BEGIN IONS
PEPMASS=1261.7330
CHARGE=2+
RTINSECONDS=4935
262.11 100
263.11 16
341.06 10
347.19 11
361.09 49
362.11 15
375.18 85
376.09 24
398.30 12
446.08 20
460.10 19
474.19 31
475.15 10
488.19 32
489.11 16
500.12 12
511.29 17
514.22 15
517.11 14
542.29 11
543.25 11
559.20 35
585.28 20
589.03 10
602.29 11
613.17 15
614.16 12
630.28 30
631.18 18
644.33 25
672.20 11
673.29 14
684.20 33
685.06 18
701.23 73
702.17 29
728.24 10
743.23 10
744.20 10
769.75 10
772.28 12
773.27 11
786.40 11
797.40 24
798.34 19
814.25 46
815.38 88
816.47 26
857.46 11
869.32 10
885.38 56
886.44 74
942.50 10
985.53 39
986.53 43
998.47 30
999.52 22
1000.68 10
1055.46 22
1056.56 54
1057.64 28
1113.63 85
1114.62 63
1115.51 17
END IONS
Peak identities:
- 262.11: y2
- 361.09: y3
- 474.19: y4
- 644.33: y6
- 815.38: y8
- 985.53: y10
- 1056.56: y11
- 1113.63: y12
- 375.18: b3
- 488.19: b4
- 559.20: b5
- 630.28: b6
- 701.23: b7
- 814.25: b8
- 885.38: b9
- 998.47: b10
- 1055.46: b11
- 613.17: b6-NH3
- 684.20: b7-NH3
- 347.19: a3
- 460.10: a4
- 602.29: a6
- 673.29: a7
- 786.40: a8
- 857.46: a9
- 797.40: b8-NH3 or y8-H2O
- 362.11: y3 isotope
- 376.09: b3 isotope
- 475.15: y4 isotope
- 685.06: b7-NH3 isotope
- 702.17: b7 isotope
- 816.47: y8 isotope
- 999.52: b10 isotope
- 1057.64: y11 isotope
- 1114.62: y12 isotope
First choice: M(+15.99)NLIAAAIAIGLGALGAGIGNGLIVSR (confident, 99%)
Elemental formula: C111H196N32O32S
Intensity explained: 73%
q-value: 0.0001
Protein: ATP synthase subunit c (atpE, P37815)
Protein positions: 1-27
Organism: Bacillus subtilis
Stretches of unproven order: M1-L3, L12-L15, G18-I19, G20-N21, G22-L23, S26-R27

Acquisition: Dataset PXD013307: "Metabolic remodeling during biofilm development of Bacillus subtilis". The sample was sourced from Bacillus subtilis subsp. subtilis NCIB 3610 = ATCC 6051 = DSM 10. Sample conditions: strain: NCIB 3610; material: pellicle biofilm cells; time: 32 h. Proteins were digested with trypsin. Method used for fragmentation: HCD. The fragment scans are low resolution (about ±0.5 m/z).